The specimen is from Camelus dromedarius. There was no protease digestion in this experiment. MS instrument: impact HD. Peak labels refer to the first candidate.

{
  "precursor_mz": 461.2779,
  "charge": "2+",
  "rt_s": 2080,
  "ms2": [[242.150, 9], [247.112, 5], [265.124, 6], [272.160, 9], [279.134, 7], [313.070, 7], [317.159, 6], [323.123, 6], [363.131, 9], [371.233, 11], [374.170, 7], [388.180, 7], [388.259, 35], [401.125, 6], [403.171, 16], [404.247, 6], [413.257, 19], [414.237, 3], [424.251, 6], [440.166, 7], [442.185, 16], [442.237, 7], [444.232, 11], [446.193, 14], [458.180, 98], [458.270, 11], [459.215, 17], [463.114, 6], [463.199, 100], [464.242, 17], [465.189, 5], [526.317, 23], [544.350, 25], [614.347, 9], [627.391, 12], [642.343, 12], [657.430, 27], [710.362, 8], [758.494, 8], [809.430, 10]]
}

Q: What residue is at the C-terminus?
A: It is leucine or isoleucine (L/I).

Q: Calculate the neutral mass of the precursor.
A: It comes to 920.541 Da, via (m/z − 1.00728) × 2.

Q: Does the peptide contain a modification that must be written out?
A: No, none.

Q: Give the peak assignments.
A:
y3	388.26
y5	544.35
y6	657.43
y7	758.49
b2	265.12
y2-H2O	242.15
y3-NH3	371.23
b2-H2O	247.11

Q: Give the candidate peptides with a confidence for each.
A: YTLGVKQL - confident, 99%

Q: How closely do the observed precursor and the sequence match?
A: Referenced to the computed m/z of 461.2738, the error is +8.8 ppm.